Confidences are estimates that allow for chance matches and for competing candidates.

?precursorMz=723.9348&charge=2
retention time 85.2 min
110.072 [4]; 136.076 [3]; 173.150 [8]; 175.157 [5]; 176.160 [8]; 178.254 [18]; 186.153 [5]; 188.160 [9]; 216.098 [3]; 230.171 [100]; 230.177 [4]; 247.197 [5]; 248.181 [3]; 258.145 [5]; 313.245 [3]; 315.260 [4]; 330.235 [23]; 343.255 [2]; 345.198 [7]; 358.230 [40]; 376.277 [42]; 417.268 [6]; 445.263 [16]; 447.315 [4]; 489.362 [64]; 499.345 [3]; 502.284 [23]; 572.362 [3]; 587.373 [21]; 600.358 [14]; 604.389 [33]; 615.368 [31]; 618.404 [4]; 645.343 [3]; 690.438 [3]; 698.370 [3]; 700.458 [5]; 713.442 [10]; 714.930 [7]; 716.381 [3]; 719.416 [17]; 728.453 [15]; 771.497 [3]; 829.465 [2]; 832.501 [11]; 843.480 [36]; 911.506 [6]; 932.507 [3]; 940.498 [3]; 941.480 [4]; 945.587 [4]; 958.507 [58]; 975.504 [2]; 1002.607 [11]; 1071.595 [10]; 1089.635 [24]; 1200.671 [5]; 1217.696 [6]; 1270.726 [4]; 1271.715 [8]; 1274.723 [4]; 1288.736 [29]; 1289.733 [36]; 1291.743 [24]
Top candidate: [TMT6plex]-QSGLIDDLK[TMT6plex]
Estimated confidence: 99%
Modifications: a TMT 6/10/11-plex tag on the N-terminus and a TMT 6/10/11-plex tag on K9 | Chemical formula: C58[13C]8H113N13[15N]2O20 | Theoretical neutral mass: 1445.8495 Da | Mass error: +3.8 ppm | Bonds covered: 8 of 8 | Protein match: TsaA-like domain-containing protein (Dhaf_2238, B8FSQ9) | Residues: 24-32 | Measured neutral mass: 1445.855 Da | Stretches of unproven order: none
Assigned peaks:
| m/z | ion |
|---|---|
| 230.171 | tag ion |
| 258.145 | int(SGL) |
| 330.235 | a1 |
| 358.230 | b1 |
| 376.277 | y1 |
| 417.268 | a2 |
| 445.263 | b2 |
| 489.362 | y2 |
| 502.284 | b3 |
| 587.373 | a4 |
| 604.389 | y3 |
| 615.368 | b4 |
| 700.458 | a5 |
| 714.930 | p-H2O²⁺ |
| 719.416 | y4 |
| 728.453 | b5 |
| 832.501 | y5 |
| 843.480 | b6 |
| 940.498 | b7-H2O |
| 941.480 | b7-NH3 |
| 945.587 | y6 |
| 958.507 | b7 |
| 1002.607 | y7 |
| 1071.595 | b8 |
| 1089.635 | y8 |

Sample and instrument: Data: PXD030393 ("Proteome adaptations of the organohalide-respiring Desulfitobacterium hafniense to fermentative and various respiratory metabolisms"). The biological source of the sample is Desulfitobacterium hafniense DCB-2. Sample conditions: strain: DCB-2; material: cells; extract: OFF-Gel peptide fraction; fraction: 01. Protease: trypsin. For these measurements the instrument was Orbitrap Fusion Lumos and fragmentation was done by HCD.